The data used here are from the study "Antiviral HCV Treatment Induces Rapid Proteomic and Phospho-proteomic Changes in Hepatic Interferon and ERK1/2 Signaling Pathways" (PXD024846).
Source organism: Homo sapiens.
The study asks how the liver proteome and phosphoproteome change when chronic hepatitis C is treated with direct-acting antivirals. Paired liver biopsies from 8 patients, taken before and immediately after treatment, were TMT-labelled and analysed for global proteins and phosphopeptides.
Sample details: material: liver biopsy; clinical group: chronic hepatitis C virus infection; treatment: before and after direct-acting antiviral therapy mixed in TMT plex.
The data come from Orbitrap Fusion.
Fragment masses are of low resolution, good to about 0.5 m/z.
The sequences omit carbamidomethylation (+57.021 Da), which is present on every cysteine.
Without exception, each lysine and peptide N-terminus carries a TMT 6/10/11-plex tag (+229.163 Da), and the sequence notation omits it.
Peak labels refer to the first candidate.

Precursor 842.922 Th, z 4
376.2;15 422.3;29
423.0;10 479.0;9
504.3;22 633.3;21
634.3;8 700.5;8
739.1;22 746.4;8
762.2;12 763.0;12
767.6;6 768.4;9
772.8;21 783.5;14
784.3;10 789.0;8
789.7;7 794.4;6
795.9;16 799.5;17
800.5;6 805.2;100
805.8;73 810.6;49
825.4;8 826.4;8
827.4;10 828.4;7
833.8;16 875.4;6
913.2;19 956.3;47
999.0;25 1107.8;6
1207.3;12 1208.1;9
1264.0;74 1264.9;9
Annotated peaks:
| m/z | ion |
|---|---|
| 376.2 | y1 |
| 504.3 | y2 |
| 633.3 | y3 |
| 746.4 | y4 |
| 422.3 | y5 2+ |
| 479.0 | y6 2+ |
| 1107.8 | b14 2+ |
| 1207.3 | b16 2+ |
| 805.2 | b16 3+ |
| 1264.0 | b17 2+ |
| 825.4 | y5-H2O |
| 826.4 | y5-NH3 |
| 913.2 | b5 or b19 3+ |
| 634.3 | y3 isotope |
Suggested sequence: T[+79.9663]PEEM[+15.9949]KHSQSM[+15.9949]IEDAQLPLEQK
Reliability: 55%
Alternative assignments: TPEEM[+15.9949]KHS[+79.9663]QSM[+15.9949]IEDAQLPLEQK (prob. 30%); TPEEM[+15.9949]KHSQS[+79.9663]M[+15.9949]IEDAQLPLEQK (prob. 10%)
The doubt is over which residue is modified.
Protein: Ras GTPase-activating-like protein IQGAP2 (IQGAP2, Q13576) | Location: 1349-1370 | Species: Homo sapiens | Neutral mass: 3367.659 Da